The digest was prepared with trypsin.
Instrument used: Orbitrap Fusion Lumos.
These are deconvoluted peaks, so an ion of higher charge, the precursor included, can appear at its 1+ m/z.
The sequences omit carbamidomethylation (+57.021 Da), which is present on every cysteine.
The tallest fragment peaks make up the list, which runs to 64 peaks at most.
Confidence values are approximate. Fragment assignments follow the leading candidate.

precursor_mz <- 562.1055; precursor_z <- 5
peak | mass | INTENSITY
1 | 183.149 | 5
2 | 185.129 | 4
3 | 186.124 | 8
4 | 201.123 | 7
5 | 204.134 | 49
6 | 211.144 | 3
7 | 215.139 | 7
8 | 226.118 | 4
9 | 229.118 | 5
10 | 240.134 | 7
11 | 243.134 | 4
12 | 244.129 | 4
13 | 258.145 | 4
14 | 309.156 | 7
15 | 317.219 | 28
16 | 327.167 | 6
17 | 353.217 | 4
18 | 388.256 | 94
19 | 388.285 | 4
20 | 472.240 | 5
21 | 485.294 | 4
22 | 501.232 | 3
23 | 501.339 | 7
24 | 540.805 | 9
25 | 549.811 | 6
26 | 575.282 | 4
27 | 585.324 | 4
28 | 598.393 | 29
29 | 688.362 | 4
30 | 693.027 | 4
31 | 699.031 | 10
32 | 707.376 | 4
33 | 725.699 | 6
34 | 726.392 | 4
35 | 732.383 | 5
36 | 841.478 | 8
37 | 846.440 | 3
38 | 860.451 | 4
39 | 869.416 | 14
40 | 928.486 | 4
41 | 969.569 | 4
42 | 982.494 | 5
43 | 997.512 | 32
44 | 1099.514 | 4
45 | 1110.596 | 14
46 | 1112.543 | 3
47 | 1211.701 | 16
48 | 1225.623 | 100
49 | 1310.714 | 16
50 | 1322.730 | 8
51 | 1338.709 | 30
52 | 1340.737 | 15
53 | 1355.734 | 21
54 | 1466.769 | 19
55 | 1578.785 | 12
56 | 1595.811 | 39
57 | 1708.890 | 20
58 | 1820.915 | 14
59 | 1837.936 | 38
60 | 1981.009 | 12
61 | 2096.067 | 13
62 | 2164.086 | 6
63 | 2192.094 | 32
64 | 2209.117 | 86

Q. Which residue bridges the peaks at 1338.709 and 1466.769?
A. With a residue mass of 128.059, glutamine (Q) matches the gap of 128.060.

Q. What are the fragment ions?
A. 204.134 y2 +GK, 317.219 y3 +L, 388.256 y4 +A, 501.339 y5 +L, 598.393 y6 +P, 841.478 y8 +EN, 969.569 y9 +K, 485.294 y9²⁺, 549.811 y10²⁺ +E, 1211.701 y11 +L, 1340.737 y12 +E, 229.118 b2 +LD, 472.240 b4 +KD, 585.324 b5 +L, 860.451 b7 +FQ, 997.512 b8 +H, 1110.596 b9 +I, 1225.623 b10 +D, 1338.709 b11 +I, 1466.769 b12 +Q, 1595.811 b13 +E, 1708.890 b14 +L, 1837.936 b15 +E, 699.031 b17³⁺ +KE, 2209.117 b18 +N, 186.124 y2-H2O, 540.805 y10-H2O²⁺, 1322.730 y12-H2O, 726.392 y13-NH3²⁺, 1578.785 b13-NH3, 846.440 b14-NH3²⁺, 1820.915 b15-NH3, 2192.094 b18-NH3, 201.123 a2, 1310.714 a11, 183.149 int(PL-CO), 185.129 int(LA), 211.144 int(PL), 215.139 int(EL-CO), 240.134 int(EK-H2O), 243.134 int(EL), 244.129 int(DK), 258.145 int(EK), 501.232 int(EKEN)

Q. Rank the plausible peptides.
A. LDKDLFQHIDIQELEKENPLALGK
Certainty: 99%

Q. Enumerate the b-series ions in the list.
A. b2, b4, b5, b7, b8, b9, b10, b11, b12, b13, b14, b15, b17 and b18.

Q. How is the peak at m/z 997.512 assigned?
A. The ion b8 accounts for m/z 997.512: the first 8 residues (LDKDLFQH), charge 1+.

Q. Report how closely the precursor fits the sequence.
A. The m/z calculates to 562.1055, so the error is -0.1 ppm.